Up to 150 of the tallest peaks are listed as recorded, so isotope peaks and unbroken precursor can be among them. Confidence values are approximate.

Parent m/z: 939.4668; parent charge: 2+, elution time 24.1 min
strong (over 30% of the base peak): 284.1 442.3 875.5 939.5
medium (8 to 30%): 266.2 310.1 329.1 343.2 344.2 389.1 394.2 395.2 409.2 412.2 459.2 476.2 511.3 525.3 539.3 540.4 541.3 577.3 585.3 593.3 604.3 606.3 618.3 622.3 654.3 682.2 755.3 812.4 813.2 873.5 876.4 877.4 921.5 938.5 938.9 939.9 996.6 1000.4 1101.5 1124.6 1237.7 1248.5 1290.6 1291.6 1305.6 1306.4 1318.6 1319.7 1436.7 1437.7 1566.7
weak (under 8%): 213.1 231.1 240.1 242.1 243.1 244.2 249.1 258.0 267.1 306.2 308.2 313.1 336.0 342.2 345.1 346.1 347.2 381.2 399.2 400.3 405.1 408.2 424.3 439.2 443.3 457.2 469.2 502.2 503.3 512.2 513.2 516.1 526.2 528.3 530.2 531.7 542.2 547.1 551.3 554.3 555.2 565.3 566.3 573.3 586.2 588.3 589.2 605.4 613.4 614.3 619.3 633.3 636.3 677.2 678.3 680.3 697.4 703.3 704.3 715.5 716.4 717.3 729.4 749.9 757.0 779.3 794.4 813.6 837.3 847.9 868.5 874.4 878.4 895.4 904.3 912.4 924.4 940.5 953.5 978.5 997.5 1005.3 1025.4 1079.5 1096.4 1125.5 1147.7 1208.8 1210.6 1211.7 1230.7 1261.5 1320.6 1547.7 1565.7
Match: AIKEMGFTNMTEIQHK
Conf.: 99%
Mass error: +0.8 ppm; Organism: Homo sapiens; Neutral mass: 1876.919 Da; Order not shown by the fragments: A1-K3, N9-M10, H15-K16
What each peak is:
284.1 y2
412.2 y3
525.3 y4
654.3 y5
755.3 y6
1000.4 y8
1101.5 y9
551.3 y9^2
1248.5 y10
1305.6 y11
1436.7 y12
1565.7 y13
313.1 b3
442.3 b4
573.3 b5
266.2 y2-H2O
394.2 y3-H2O
1547.7 y13-H2O
424.3 b4-H2O
555.2 b5-H2O
613.4 b6-NH3
443.3 b4 M+1
526.2 y4 M+1
1306.4 y11 M+1
1437.7 y12 M+1

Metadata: The sample was obtained from Homo sapiens. Sample conditions: strain: HEK293A; material: cells; genotype: co-transfected NTD-RRP1B and CTD-PP1g split TurboID; treatment: biotin labeling; time: 4 h biotin labeling; extract: streptavidin affinity purification, on-bead digestion. Cleavage enzyme: trypsin. How were the spectra acquired? On LTQ Orbitrap, using HCD. Fragments were measured at unit resolution, so match them within 0.5 m/z.